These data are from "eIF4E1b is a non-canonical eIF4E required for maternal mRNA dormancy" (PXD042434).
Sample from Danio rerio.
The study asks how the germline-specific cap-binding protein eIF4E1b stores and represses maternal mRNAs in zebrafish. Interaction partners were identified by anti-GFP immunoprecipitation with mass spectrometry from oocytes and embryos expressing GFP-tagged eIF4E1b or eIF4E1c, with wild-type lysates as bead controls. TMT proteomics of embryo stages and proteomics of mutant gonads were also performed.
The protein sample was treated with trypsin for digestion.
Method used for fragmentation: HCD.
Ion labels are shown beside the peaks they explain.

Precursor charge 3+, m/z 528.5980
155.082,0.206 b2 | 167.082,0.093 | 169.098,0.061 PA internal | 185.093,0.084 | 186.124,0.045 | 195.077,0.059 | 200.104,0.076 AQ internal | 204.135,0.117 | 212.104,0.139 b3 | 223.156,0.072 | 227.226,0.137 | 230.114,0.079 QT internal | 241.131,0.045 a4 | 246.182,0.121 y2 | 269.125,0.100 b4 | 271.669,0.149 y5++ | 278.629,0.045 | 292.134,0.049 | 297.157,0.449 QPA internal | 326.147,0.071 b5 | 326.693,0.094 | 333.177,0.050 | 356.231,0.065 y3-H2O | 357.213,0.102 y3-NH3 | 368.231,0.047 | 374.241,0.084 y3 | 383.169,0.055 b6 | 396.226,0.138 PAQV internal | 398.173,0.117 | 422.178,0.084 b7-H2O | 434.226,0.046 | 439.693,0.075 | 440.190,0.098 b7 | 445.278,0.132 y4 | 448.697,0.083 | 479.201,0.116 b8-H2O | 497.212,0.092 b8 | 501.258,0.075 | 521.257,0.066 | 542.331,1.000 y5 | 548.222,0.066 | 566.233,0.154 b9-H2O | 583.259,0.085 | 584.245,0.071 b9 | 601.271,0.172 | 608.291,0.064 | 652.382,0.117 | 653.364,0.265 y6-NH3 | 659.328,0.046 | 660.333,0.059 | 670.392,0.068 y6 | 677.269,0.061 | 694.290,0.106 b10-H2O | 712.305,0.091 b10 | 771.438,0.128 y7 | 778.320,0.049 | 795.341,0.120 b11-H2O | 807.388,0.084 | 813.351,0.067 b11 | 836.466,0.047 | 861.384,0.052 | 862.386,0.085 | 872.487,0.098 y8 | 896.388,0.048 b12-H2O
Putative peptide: GPGGGGGGSQTTQPAQVK
Match probability: 99%
Formula: C64H106N22O25
Calculated mass: 1582.7699 Da
Explained intensity: 67%
Bond coverage: 15 of 17
Protein: Probable ATP-dependent RNA helicase DDX6 (ddx6, A0AC58HUN9)
Residues: 30-47
Observed mass: 1582.772 Da
Residues the ladder does not order: G1-P2, V17-K18